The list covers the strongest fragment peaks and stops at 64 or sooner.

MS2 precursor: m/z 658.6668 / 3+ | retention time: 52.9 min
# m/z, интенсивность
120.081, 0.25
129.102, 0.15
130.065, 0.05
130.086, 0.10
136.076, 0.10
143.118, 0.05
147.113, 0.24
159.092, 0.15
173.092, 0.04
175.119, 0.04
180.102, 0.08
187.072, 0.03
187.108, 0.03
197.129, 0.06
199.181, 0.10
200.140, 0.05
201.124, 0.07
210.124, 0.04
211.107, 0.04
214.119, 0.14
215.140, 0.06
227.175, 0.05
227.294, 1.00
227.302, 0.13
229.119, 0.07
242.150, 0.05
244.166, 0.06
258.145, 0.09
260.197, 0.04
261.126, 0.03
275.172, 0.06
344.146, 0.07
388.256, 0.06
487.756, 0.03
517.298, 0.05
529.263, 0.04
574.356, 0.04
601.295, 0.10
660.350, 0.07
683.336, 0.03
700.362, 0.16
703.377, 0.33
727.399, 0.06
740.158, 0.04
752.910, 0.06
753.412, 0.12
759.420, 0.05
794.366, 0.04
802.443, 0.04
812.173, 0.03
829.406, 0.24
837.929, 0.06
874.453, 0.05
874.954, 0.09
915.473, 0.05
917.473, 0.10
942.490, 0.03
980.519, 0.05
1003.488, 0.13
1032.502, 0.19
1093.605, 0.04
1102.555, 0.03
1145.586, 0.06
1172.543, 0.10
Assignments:
y5+: 703.38
y1+: 147.11
b8+: 829.41
y8+: 1032.50
b7+: 700.36
y1-H2O+: 129.10
imm. W: 159.09
y7+: 917.47
b11+: 1172.54
y1-NH3+: 130.09
b6+: 601.30
y2-NH3+: 258.15
int LDD: 344.15
y3+: 388.26
y9+: 1145.59
y2+: 275.17
y4+: 517.30
b2+: 200.14
b10++: 529.26
y6+: 802.44
b9+: 942.49
b7-NH3+: 683.34
What it could be:
- KAENTGVELDDVWELQK (99%)
Calculated monoisotopic mass: 1972.9742 Da
Mass error: +2.2 ppm
Matched intensity: 40%
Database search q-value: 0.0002
Residues the ladder does not order: K1-A2, E3-G6

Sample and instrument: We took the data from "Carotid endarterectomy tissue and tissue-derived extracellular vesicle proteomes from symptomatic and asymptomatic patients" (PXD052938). The sample under study is from Homo sapiens. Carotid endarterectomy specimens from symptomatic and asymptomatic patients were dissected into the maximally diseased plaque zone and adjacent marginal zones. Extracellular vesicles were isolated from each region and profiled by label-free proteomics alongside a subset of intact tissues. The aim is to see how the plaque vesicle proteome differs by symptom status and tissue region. The enzyme used for digestion was trypsin. Acquisition: HCD on Orbitrap Exploris 480.